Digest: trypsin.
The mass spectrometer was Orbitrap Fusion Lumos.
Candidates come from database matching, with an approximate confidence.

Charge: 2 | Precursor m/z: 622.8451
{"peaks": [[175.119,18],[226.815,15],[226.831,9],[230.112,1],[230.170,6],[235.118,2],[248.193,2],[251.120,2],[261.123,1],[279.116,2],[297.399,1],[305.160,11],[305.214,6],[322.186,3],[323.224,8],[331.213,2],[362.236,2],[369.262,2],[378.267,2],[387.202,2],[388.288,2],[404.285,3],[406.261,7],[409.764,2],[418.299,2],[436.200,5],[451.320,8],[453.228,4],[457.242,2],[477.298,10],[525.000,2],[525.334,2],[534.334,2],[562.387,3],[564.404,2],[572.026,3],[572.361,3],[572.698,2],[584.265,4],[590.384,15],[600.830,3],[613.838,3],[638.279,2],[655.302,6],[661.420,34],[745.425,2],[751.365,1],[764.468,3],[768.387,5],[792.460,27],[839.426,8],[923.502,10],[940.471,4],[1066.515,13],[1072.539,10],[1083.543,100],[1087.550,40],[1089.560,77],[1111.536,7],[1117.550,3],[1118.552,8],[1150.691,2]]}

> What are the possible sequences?
[TMTpro]-TAIAMMFR
Chance of being right: 99%
Could also be: none close

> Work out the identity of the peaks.
175.119 y1+
322.186 y2+
453.228 y3+
584.265 y4+
655.302 y5+
768.387 y6+
839.426 y7+
406.261 b1+
477.298 b2+
590.384 b3+
661.420 b4+
792.460 b5+
923.502 b6+
305.160 y2-NH3+
436.200 y3-NH3+
638.279 y5-NH3+
751.365 y6-NH3+
378.267 a1+
562.387 a3+
764.468 a5+
613.838 prec-H2O++
387.202 int. AIAM
305.214 tag ion

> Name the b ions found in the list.
b1, b2, b3, b4, b5 and b6.